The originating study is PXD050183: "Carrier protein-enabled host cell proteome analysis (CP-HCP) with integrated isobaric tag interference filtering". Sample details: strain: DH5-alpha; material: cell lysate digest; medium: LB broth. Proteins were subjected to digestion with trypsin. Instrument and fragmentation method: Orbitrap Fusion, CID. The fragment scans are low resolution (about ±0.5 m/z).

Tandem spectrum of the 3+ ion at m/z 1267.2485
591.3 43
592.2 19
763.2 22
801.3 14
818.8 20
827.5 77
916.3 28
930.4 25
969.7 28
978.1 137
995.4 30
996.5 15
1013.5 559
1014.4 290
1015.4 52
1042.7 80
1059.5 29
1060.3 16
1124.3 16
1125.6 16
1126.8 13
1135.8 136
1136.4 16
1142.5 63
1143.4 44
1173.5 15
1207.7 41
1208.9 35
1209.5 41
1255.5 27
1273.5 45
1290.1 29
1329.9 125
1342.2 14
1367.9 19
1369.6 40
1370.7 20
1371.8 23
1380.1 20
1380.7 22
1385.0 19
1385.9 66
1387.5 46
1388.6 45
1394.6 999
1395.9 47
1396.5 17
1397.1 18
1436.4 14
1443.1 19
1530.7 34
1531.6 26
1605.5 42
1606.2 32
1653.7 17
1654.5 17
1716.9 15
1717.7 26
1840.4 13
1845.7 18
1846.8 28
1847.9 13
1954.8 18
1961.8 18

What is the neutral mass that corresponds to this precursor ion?
From (m/z − 1.00728) × 3 we get 3798.724 Da.

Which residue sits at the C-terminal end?
The residue is arginine (R).

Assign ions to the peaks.
591.3 = y5 | 916.3 = y8 | 1013.5 = y9 | 1142.5 = y10 | 1255.5 = y11 | 1530.7 = y13 | 930.4 = b5 | 1059.5 = b6 | 1173.5 = b7 | 1387.5 = b9 | 1653.7 = b11 | 827.5 = b11²⁺ | 1954.8 = b13 | 978.1 = b13²⁺ | 1135.8 = b16²⁺ | 1209.5 = b17²⁺ | 1273.5 = b18²⁺ | 1329.9 = b19²⁺ | 1394.6 = b20²⁺ | 995.4 = y9-H2O | 1369.6 = b9-H2O | 592.2 = y5 13C | 996.5 = y9-H2O 13C | 1014.4 = y9 13C | 1060.3 = b6 13C | 1143.4 = y10 13C | 1388.6 = b9 13C | 1531.6 = y13 13C | 1654.5 = b11 13C

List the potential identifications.
  [TMT6plex]-QEWQEENTLHEWDEGEFQLEPPLDTEEGR - 0.99

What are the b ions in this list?
b5, b6, b7, b9, b11, b13, b16, b17, b18, b19 and b20.

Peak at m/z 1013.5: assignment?
The ion at m/z 1013.5 is y9, corresponding to the last 9 residues (PPLDTEEGR), charge 1+.

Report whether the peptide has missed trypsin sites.
None.

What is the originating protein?
Acidic protein MsyB (msyB, P25738), residues 87 to 115.